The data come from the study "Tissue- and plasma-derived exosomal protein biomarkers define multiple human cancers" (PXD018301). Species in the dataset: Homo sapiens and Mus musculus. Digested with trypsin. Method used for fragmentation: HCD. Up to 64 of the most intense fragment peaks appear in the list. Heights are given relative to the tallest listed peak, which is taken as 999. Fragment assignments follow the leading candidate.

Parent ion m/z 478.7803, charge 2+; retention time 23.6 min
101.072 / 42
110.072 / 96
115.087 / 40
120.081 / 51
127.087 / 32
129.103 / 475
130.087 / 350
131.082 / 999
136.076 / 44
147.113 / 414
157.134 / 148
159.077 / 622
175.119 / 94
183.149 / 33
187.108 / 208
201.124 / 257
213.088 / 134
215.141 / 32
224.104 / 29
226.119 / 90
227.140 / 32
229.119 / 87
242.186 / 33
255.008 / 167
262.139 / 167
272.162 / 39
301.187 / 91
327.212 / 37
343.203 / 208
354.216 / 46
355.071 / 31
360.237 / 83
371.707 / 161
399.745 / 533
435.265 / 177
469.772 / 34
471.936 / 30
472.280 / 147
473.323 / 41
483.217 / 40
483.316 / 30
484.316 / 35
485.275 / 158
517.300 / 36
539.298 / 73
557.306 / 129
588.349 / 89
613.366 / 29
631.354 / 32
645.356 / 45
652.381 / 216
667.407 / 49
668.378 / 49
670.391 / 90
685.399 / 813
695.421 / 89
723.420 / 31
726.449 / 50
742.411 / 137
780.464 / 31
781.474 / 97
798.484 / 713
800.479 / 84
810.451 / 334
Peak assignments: {"147.11": "y(1) +K", "262.14": "y(2) +D", "472.28": "y(4) +PL", "685.40": "y(6) +GR", "343.20": "y(6)++", "798.48": "y(7) +L", "399.75": "y(7)++", "435.27": "y(8)++ +A", "159.08": "b(2) +SA", "272.16": "b(3) +L", "695.42": "b(7)", "810.45": "b(8) +D", "129.10": "y(1)-H2O", "130.09": "y(1)-NH3", "668.38": "y(6)-NH3", "131.08": "a(2)", "469.77": "precursor-H2O++", "201.12": "int. LD-CO", "229.12": "int. LD", "327.21": "int. LGR"}
Top hit: SALGRPLDK
Confidence in the match: secure, 99%
Mods: none | Calculated monoisotopic mass: 955.5451 Da | Mass error: +1.0 ppm | Bond coverage: 6 of 8 | Protein match: Programmed cell death 6-interacting protein (Pdcd6ip, Q9WU78) | Residues: 52-60 | Order not fixed by the main ion series: G4-R5, P6-L7